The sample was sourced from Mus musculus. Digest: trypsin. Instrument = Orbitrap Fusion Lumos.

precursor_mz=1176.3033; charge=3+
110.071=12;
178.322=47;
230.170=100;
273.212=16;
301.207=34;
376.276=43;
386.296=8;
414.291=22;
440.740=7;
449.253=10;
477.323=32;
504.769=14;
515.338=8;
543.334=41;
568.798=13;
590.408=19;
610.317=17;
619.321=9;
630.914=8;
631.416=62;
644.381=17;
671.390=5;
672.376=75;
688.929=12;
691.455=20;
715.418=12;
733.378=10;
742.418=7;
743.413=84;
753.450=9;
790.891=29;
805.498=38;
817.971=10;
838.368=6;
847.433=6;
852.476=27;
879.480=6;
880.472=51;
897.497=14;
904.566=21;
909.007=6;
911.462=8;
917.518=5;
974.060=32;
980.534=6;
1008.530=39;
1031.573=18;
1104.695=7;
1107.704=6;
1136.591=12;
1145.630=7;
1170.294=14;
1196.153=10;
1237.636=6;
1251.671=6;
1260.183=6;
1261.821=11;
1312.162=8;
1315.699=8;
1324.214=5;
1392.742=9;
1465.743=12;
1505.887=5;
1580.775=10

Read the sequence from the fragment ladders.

The neutral mass calculated from the precursor m/z 1176.3033 and charge 3+ is 3525.888 Da.

From a start of water plus a proton (19.018), the y ions read from the C-terminal end:
y1 376.276: +357.258 = K(+229.16)
y2 477.323: +101.047 = T
y3 590.408: +113.085 = L/I
y4 691.455: +101.047 = T
y5 805.498: +114.043 = N
y6 904.566: +99.068 = V
y7 1261.821: +357.255 = K(+229.16)
y9 1505.887: +244.066 = a gap that could be D + E
Subtracting the last y ion from MH+: 2021.01 = residues not identified by this step

b-ion ladder, read starting at the N-terminus, from a single proton (1.007):
b1 301.207: +300.200 = A with the terminal +229.16
b2 414.291: +113.084 = L/I
b3 543.334: +129.043 = possibly E
b4 672.376: +129.042 = E
b5 743.413: +71.037 = A
b6 880.472: +137.059 = H
b7 1008.530: +128.058 = Q
b8 1136.591: +128.061 = Q
b9 1237.636: +101.045 = T
b11 1465.743: +228.107 = a gap that could be D + L/I, or E + V, or M + P
b12 1580.775: +115.032 = D

From b 1580.775, y 1505.887 and the neutral mass: 441.24 = residues not identified by this step

These steps get as far as [TMT6plex]-AL{129.043}EAHQQT{228.107}D{441.24}{244.066}K[TMT6plex]VNTLTK[TMT6plex], leaving the gaps open. Any L could be I.

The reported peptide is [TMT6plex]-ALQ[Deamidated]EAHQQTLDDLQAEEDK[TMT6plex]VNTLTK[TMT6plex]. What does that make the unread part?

Gap 129.043 -> Q[Deamidated] (129.043)
Gap 228.107 -> LD (228.111)
Gap 441.24 -> LQAE (441.222)
Gap 244.066 -> ED (244.070)
Calculated mass 3525.877 Da; observed 3525.888 Da.

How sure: almost certain
Labelled peaks: 376.276 [y1], 477.323 [y2], 590.408 [y3], 691.455 [y4], 805.498 [y5], 904.566 [y6], 1261.821 [y7], 631.416 [y7^2+], 688.929 [y8^2+], 1505.887 [y9], 753.450 [y9^2+], 817.971 [y10^2+], 917.518 [y12^2+], 974.060 [y13^2+], 1031.573 [y14^2+], 1145.630 [y16^2+], 1196.153 [y17^2+], 1260.183 [y18^2+], 1324.214 [y19^2+], 1392.742 [y20^2+], 301.207 [b1], 414.291 [b2], 543.334 [b3], 672.376 [b4], 743.413 [b5], 880.472 [b6], 440.740 [b6^2+], 1008.530 [b7], 504.769 [b7^2+], 1136.591 [b8], 568.798 [b8^2+], 1237.636 [b9], 619.321 [b9^2+], 1465.743 [b11], 733.378 [b11^2+], 1580.775 [b12], 790.891 [b12^2+], 847.433 [b13^2+], 911.462 [b14^2+], 1312.162 [b19^2+], 909.007 [y12-NH3^2+], 1251.671 [y18-NH3^2+], 1315.699 [y19-NH3^2+], 610.317 [b9-H2O^2+], 273.212 [a1], 386.296 [a2], 515.338 [a3], 644.381 [a4], 715.418 [a5], 852.476 [a6], 980.534 [a7], 1170.294 [precursor-H2O^3+], 110.071 [Imm-H], 230.170 [whole tag]